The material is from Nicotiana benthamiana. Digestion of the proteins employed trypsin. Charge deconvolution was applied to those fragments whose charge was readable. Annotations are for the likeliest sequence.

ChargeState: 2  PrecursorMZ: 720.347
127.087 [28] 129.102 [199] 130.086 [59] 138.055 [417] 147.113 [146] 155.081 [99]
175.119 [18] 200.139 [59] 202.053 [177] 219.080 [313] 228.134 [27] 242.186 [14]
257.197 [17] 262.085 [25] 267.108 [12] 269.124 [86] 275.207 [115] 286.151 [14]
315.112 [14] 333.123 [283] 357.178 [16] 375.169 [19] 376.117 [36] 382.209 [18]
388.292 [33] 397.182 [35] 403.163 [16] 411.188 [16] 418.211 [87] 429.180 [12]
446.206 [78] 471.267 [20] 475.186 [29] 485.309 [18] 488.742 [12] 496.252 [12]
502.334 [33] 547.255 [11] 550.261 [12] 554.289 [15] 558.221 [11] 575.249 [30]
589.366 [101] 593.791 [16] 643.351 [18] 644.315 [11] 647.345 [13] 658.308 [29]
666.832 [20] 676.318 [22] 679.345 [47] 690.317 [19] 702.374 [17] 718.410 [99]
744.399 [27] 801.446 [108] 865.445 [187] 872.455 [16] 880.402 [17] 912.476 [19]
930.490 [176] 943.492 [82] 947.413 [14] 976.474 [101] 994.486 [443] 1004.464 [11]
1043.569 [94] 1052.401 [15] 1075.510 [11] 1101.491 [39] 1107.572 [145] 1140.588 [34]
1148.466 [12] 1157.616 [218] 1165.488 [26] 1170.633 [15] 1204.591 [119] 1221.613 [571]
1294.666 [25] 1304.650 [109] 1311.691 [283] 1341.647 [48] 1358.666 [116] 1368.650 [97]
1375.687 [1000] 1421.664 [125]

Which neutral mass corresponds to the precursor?
Subtract 1.00728 from the m/z and multiply the result by 2: 1438.679 Da.

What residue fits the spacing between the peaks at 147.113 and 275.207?
The difference is 128.094, which corresponds to lysine (K), residue mass 128.095.

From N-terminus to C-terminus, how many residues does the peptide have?
Its length is 12 residues.

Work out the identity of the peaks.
{"y1": 147.113, "y2": 275.207, "y3": 388.292, "y4": 502.334, "y5": 589.366, "y6": 718.410, "y7": 865.445, "y8": 994.486, "y9": 1107.572, "y9++": 554.289, "y10": 1221.613, "y11": 1368.650, "b2": 219.080, "b3": 333.123, "b4": 446.206, "b5": 575.249, "b9": 1052.401, "b10": 1165.488, "y1-H2O": 129.102, "y1-NH3": 130.086, "y2-H2O": 257.197, "y4-NH3": 485.309, "y7-CH4SO": 801.446, "y8-CH4SO": 930.490, "y8-H2O": 976.474, "y8-H2O++": 488.742, "y9-CH4SO": 1043.569, "y10-CH4SO": 1157.616, "y10-NH3": 1204.591, "y11-CH4SO": 1304.650, "y11-NH3++": 676.318, "b2-CH4SO": 155.081, "b3-CH4SO": 269.124, "b3-H2O": 315.112, "b4-CH4SO": 382.209, "b4-NH3": 429.180, "b5-NH3": 558.221, "b10-CH4SO": 1101.491, "b10-NH3": 1148.466, "a4": 418.211, "a5": 547.255, "int. NL-CO": 200.139, "int. NL": 228.134, "int. LK": 242.186, "int. M[Oxidation]N": 262.085, "int. NLE": 357.178, "int. M[Oxidation]NL": 375.169}

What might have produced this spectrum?
- AM[Oxidation]NLEM[Oxidation]ESNLKK	0.99

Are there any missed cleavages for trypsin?
1 altogether: after K11.

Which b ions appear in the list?
b2, b3, b4, b5, b9 and b10.